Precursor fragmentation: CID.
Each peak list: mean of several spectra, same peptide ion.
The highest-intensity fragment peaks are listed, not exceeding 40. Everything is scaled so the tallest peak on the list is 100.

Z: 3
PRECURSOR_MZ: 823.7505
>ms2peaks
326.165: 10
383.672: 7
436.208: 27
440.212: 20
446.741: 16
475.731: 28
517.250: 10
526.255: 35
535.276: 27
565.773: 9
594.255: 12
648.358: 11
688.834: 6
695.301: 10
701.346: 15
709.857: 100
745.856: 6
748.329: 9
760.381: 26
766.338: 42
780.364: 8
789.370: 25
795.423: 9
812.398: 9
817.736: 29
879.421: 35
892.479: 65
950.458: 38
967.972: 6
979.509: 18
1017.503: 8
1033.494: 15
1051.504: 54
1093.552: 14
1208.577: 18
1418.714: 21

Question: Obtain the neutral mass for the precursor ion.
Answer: 2468.230 Da, from (m/z − 1.00728) × 3.

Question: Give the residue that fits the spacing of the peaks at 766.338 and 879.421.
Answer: Measured gap 113.083 versus residue mass 113.084: a match to leucine or isoleucine (L/I).

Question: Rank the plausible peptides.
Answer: GHNGEVTAIATPIDNSPFIVSSSR (confidence 0.99)

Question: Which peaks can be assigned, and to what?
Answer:
326.165 internal PID
383.672 b8++
436.208 y4+
440.212 b9++
446.741 y8++
475.731 b10++
517.250 b11-H2O++
526.255 b11++
535.276 y5+
565.773 b12-H2O++
594.255 b6+
648.358 y6+
688.834 b14++
695.301 b7+
701.346 y13-NH3++
709.857 y13++
745.856 b15++
748.329 b8-H2O+
760.381 y14++
766.338 b8+
780.364 b16-H2O++
789.370 b16++
795.423 y7+
817.736 precursor-H2O+++
879.421 b9+
892.479 y8+
950.458 b10+
967.972 b19++
979.509 y9+
1017.503 b20++
1033.494 b11-H2O+
1051.504 b11+
1093.552 y10+
1208.577 y11+
1418.714 y13+

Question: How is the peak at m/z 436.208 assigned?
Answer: Peak m/z 436.208 -> y4+: the last 4 residues (SSSR), charge 1+.

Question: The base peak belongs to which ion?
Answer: m/z 709.857 is labelled y13++, which refers to the last 13 residues (PIDNSPFIVSSSR), charge 2+.